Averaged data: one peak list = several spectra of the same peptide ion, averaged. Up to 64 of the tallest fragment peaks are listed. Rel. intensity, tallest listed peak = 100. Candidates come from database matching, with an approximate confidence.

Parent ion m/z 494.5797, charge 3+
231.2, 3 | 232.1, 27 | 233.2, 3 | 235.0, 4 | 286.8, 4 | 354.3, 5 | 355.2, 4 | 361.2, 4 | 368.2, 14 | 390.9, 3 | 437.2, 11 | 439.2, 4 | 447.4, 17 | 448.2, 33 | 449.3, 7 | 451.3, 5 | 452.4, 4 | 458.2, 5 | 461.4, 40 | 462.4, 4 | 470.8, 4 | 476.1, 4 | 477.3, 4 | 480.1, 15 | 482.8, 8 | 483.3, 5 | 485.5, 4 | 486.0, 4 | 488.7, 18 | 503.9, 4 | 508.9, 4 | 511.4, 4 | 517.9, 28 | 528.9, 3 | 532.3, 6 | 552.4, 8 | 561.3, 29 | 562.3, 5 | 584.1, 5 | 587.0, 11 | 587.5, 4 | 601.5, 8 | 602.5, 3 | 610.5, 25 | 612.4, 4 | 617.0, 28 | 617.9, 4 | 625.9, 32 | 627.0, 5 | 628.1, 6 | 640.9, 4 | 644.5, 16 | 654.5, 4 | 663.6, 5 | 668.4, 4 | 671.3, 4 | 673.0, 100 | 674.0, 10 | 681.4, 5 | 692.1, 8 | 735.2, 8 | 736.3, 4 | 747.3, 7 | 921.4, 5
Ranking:
1) HGDRTPAWLSEGR: 0.99
Elemental formula: C63H96N22O20 | Calculated monoisotopic mass: 1480.7171 Da | Protein match: Anaerobic glycerol-3-phosphate dehydrogenase subunit A (glpA, P0A9C0) | Taxon: Escherichia coli | Residues whose order the peaks leave open: R4-T5, P6-A7, G12-R13
Explained peaks: 232.1 y2; 361.2 y3; 448.2 y4; 561.3 y5; 747.3 y6; 458.2 y8²⁺; 587.0 y10²⁺; 644.5 y11²⁺; 673.0 y12²⁺; 735.2 b7; 368.2 b7²⁺; 921.4 b8; 461.4 b8²⁺; 517.9 b9²⁺; 625.9 b11²⁺; 552.4 b10-H2O²⁺; 617.0 b11-H2O²⁺; 488.7 precursor-H2O³⁺; 449.3 y4+i; 562.3 y5+i; 736.3 b7+i

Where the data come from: Material from Escherichia coli was analysed. MS/MS fragmentation: CID. Expect fragment mass errors of up to 0.5 m/z.